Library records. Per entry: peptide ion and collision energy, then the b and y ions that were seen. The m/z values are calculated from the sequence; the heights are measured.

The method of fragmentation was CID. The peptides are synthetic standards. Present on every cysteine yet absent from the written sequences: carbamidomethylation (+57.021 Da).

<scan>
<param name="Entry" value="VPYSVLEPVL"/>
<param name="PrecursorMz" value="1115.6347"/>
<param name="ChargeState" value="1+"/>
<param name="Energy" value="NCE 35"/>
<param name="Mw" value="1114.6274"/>
<mass_to_charge>328.223 360.192 447.224 457.266 546.292 570.350 659.376 669.418 756.450 788.419 885.472 919.513 984.540 1016.566</mass_to_charge>
<relInt>1 1 4 2 8 2 13 1 3 100 5 1 46 2</relInt>
<ann>"y3+" "b3+" "b4+" "y4+" "b5+" "y5+" "b6+" "y6+" "y7+" "b7+" "b8+" "y8+" "b9+" "y9+"</ann>
</scan>

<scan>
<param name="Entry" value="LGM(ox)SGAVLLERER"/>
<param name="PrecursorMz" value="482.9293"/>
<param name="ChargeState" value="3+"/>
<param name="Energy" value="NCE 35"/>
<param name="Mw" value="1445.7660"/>
<mass_to_charge>171.113 175.119 230.635 295.156 304.162 318.148 351.698 405.180 408.240 457.775 460.263 462.202 493.293 521.804 533.239 565.320 572.313 589.305 632.307 636.834 638.838 667.348 702.389 745.391 815.473 858.475 914.542 987.518</mass_to_charge>
<relInt>4 1 1 1 1 3 1 7 2 3 1 18 3 14 1 39 1 1 1 2 68 100 1 1 1 1 1 1</relInt>
<ann>"b2+" "y1+" "y3++" "y4++" "y2+" "b3+" "y5++" "b4+" "y6++" "y7++" "y3+" "b5+" "y8++" "y9++" "b6+" "y10++" "b11++" "y4+" "b7+" "b12++" "y11++" "y12++" "y5+" "b8+" "y6+" "b9+" "y7+" "b10+"</ann>
</scan>

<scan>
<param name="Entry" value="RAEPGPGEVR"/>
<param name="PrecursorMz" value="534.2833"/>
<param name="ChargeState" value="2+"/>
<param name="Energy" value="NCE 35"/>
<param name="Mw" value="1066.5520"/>
<mass_to_charge>175.119 228.146 256.135 274.187 279.156 307.666 333.172 356.193 357.188 397.693 403.230 420.714 447.227 454.241 456.233 460.251 511.262 557.304 608.315 614.326 665.337 711.378 794.379 840.421 893.448 911.458</mass_to_charge>
<relInt>12 10 1 41 1 1 1 2 62 2 1 1 1 2 1 1 12 5 1 3 6 100 67 4 22 14</relInt>
<ann>"y1+" "b2+" "b5++" "y2+" "y5++" "y6++" "b7++" "y7++" "b3+" "b8++" "y3+" "y8++" "b9++" "b4+" "y9++" "y4+" "b5+" "y5+" "b6+" "y6+" "b7+" "y7+" "b8+" "y8+" "b9+" "y9+"</ann>
</scan>

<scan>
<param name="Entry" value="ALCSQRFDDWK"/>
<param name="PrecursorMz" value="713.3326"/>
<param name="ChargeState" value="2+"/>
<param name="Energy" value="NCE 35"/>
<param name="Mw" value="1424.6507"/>
<mass_to_charge>333.192 345.159 355.661 432.191 432.213 448.219 541.257 547.240 560.250 563.246 621.272 640.280 716.351 863.419 866.416 978.446 994.474 1081.506 1093.473 1241.537 1279.552</mass_to_charge>
<relInt>50 1 1 1 1 9 1 1 1 1 4 1 1 2 1 20 1 2 100 1 11</relInt>
<ann>"y2+" "b3+" "y5++" "b4+" "b7++" "y3+" "y8++" "b9++" "b5+" "y4+" "y9++" "b10++" "b6+" "b7+" "y6+" "b8+" "y7+" "y8+" "b9+" "y9+" "b10+"</ann>
</scan>

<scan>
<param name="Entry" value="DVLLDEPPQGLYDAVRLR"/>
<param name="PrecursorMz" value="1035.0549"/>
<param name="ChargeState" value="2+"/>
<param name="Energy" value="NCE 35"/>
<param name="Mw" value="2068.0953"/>
<mass_to_charge>288.203 328.187 441.271 444.304 543.373 556.298 614.410 644.362 685.340 692.888 729.437 757.410 782.393 814.923 871.465 879.446 891.457 892.500 928.007 947.999 1005.584 1007.504 1062.605 1064.526 1177.610 1190.664 1287.717 1340.673 1384.770 1455.700 1513.812 1526.737 1625.806 1628.839 1741.923 1781.907 1855.007 1894.991</mass_to_charge>
<relInt>1 1 1 1 1 1 23 6 4 100 2 49 1 2 2 1 1 2 3 1 2 5 2 1 1 1 1 1 3 3 1 1 1 1 1 1 1 2</relInt>
<ann>"y2+" "b3+" "b4+" "y3+" "y4+" "b5+" "y5+" "y11++" "b6+" "y12++" "y6+" "y13++" "b7+" "y14++" "y15++" "b8+" "b16++" "y7+" "y16++" "b17++" "y8+" "b9+" "y9+" "b10+" "b11+" "y10+" "y11+" "b12+" "y12+" "b13+" "y13+" "b14+" "b15+" "y14+" "y15+" "b16+" "y16+" "b17+"</ann>
</scan>

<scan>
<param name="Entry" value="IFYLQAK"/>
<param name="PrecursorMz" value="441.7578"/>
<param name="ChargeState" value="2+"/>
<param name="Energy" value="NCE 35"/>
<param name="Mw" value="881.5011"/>
<mass_to_charge>147.113 218.150 230.150 261.160 311.682 346.208 385.216 424.223 459.293 537.307 622.356 665.366 736.403 769.424</mass_to_charge>
<relInt>1 1 1 33 1 3 1 5 9 1 100 1 1 12</relInt>
<ann>"y1+" "y2+" "y4++" "b2+" "y5++" "y3+" "y6++" "b3+" "y4+" "b4+" "y5+" "b5+" "b6+" "y6+"</ann>
</scan>

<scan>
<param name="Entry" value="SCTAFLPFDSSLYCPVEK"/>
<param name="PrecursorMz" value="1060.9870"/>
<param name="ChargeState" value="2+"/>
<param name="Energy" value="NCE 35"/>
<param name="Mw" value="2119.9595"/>
<mass_to_charge>349.118 375.224 420.155 472.277 567.223 599.276 632.307 672.811 680.307 721.337 777.879 795.371 851.413 886.932 908.455 924.428 937.456 995.487 1017.471 1039.455 1082.519 1126.487 1197.546 1213.519 1326.604 1344.614 1441.667 1489.667 1554.751 1649.697 1701.819 1746.750 1772.856 1845.819 1873.904 1974.861</mass_to_charge>
<relInt>1 1 1 7 4 1 8 1 11 2 2 7 1 1 3 1 2 3 1 2 6 1 4 1 2 2 100 4 14 4 4 1 1 1 1 1</relInt>
<ann>"b3+" "y3+" "b4+" "y4+" "b5+" "y10++" "y5+" "y11++" "b6+" "y12++" "y13++" "y6+" "y14++" "y15++" "y7+" "b8+" "y16++" "y8+" "y17++" "b9+" "y9+" "b10+" "y10+" "b11+" "b12+" "y11+" "y12+" "b13+" "y13+" "b14+" "y14+" "b15+" "y15+" "b16+" "y16+" "b17+"</ann>
</scan>

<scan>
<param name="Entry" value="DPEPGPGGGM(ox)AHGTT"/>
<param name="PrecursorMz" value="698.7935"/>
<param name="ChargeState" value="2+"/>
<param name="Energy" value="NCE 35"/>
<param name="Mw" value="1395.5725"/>
<mass_to_charge>213.087 221.113 278.135 342.130 374.158 415.194 439.182 451.195 479.706 486.231 496.204 528.232 560.230 588.741 592.754 633.266 639.264 641.280 650.278 690.288 707.299 747.309 764.321 804.331 901.383 911.356 958.405 982.393 1055.458 1119.452 1176.474 1184.500 1277.521 1281.553</mass_to_charge>
<relInt>3 1 1 27 1 2 1 7 9 2 14 100 7 4 13 1 20 7 2 21 1 5 1 2 14 1 7 2 98 2 1 2 1 1</relInt>
<ann>"b2+" "y2+" "y3+" "b3+" "y8++" "y4+" "b4+" "y10++" "y11++" "y5+" "b5+" "y12++" "b12++" "b13++" "y13++" "y6+" "b14++" "y14++" "b7+" "y7+" "b8+" "y8+" "b9+" "y9+" "y10+" "b10+" "y11+" "b11+" "y12+" "b12+" "b13+" "y13+" "b14+" "y14+"</ann>
</scan>